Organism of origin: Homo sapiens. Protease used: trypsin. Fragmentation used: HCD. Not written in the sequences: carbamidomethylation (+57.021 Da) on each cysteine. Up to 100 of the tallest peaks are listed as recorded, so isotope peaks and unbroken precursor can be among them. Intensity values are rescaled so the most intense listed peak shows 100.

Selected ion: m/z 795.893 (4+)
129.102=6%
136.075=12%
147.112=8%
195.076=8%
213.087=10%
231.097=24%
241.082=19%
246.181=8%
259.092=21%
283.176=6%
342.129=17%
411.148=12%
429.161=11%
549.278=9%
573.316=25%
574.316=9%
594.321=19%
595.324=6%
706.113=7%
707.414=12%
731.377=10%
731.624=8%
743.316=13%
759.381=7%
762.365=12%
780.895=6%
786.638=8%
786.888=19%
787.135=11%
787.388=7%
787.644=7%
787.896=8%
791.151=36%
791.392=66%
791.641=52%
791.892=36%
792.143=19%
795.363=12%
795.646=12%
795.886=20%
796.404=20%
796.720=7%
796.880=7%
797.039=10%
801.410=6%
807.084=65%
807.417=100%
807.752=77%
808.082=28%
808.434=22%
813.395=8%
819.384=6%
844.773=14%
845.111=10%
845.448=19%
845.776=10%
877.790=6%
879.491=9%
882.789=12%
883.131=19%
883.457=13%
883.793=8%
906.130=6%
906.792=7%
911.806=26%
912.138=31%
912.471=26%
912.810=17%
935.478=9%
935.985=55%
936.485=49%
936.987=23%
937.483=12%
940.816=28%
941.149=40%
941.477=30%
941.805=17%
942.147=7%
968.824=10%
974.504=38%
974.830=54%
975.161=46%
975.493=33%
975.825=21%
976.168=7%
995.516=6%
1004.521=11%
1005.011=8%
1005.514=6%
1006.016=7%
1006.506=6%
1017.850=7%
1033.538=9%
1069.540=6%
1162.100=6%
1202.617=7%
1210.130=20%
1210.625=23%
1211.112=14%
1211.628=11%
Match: EETSSNLPGKEHPGRPPSSPTDATIGQYVK selected as M+1 (prob. 0.85)
Modified residues: none
Calculated mass: 3178.5531 Da
Intensity explained: 68%
Backbone bonds with an ion: 14 of 29
Protein's organism: Homo sapiens
Measured neutral mass: 3179.543 Da (M+1 peak)
Order taken from the database: P8-E11, P13-R15, P16-D22, A23-T24, G26-Y28
What each peak is: 129.102: y1-18, 136.075: Imm-Y, 147.112: y1, 231.097: a2, 241.082: b2-18, 246.181: y2, 259.092: b2, 283.176: internal PGK, 342.129: b3-18, 429.161: b4-18, 549.278: internal PGKEH, 594.321: y5, 595.324: y5+i, 707.414: y6, 743.316: b7-18, 780.895: y15^2, 791.151: p-18^4, 791.392: p-17^4, 791.641: p-17^4+i, 791.892: p-17^4+2i, 792.143: p-17^4+3i, 795.646: p^4, 807.084: y23^3, 807.417: y23^3+i, 807.752: y23^3+2i, 808.082: y23^3+3i, 844.773: y24^3, 845.111: y24^3+i, 845.448: y24^3+2i, 845.776: y24^3+3i, 879.491: y8, 882.789: y25^3, 883.131: y25^3+i, 883.457: y25^3+2i, 883.793: y25^3+3i, 911.806: y26^3, 912.138: y26^3+i, 912.471: y26^3+2i, 912.810: y26^3+3i, 935.985: y18^2, 936.485: y18^2+i, 936.987: y18^2+2i, 937.483: y18^2+3i, 940.816: y27^3, 941.149: y27^3+i, 941.477: y27^3+2i, 941.805: y27^3+3i, 974.504: y28^3, 995.516: y19-18^2, 1004.521: y19^2, 1210.130: y23^2, 1210.625: y23^2+i